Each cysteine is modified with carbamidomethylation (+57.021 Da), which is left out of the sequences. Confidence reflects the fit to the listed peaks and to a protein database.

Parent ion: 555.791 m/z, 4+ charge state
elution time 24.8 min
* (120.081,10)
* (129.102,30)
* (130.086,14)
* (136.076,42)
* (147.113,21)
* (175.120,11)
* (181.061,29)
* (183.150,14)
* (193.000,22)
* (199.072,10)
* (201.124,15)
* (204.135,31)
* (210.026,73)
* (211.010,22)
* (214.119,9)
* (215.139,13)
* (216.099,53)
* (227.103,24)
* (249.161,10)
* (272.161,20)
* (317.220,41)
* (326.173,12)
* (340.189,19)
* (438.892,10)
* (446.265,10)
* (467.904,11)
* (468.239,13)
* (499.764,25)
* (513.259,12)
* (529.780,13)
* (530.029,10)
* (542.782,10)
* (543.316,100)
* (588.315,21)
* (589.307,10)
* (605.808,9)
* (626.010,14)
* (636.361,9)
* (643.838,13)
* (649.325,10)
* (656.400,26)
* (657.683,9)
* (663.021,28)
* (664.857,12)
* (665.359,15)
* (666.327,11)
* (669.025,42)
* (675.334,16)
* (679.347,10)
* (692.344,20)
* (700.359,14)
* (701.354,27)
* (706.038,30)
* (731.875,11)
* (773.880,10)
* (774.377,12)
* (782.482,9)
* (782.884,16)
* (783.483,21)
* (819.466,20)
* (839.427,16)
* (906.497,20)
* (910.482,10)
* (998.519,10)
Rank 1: SQELHLRPESHSYLPELGK (0.99)
Modifications: none | Theoretical neutral mass: 2219.1335 Da | Matched intensity: 57% | Backbone bonds with an ion: 12 of 18 | Source protein: Nuclear receptor corepressor 2 (NCOR2, Q9Y618) | Species: Homo sapiens | Measured neutral mass: 2219.135 Da | Order not fixed by the main ion series: S1-Q2, H5-S10
Identified fragments:
147.113	y1+ +K
204.135	y2+ +G
317.220	y3+ +L
446.265	y4+ +E
543.316	y5+ +P
272.161	y5++
656.400	y6+ +L
819.466	y7+ +Y
906.497	y8+ +S
588.315	y15+++
626.010	y16+++ +L
669.025	y17+++ +E
216.099	b2+ +SQ
589.307	b10++
438.892	b11+++ +H
701.354	b12++ +S
467.904	b12+++
782.884	b13++ +Y
839.427	b14++ +L
129.102	y1-H2O+
130.086	y1-NH3+
199.072	b2-NH3+
649.325	b11-NH3++
692.344	b12-H2O++
773.880	b13-H2O++
227.103	internal-PE
340.189	internal-LPE
136.076	Imm-Y
468.239	b12+++ 13C
774.377	b13-H2O++ 13C

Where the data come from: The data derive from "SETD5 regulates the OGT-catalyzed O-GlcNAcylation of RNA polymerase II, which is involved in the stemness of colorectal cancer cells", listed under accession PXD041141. In terms of species, the sample is from Homo sapiens. Conditions of this sample: strain: HEK293T; material: cells, anti-FLAG immunoprecipitate (SETD5 gel band); genotype: Flag-SETD5 and OGT overexpression; treatment: Thiamet-G (OGA inhibitor); extract: anti-FLAG immunoprecipitation, in-gel tryptic digest. Proteins were cut into peptides with trypsin. Peptides were fragmented with HCD and the spectra were recorded on Orbitrap Fusion Lumos.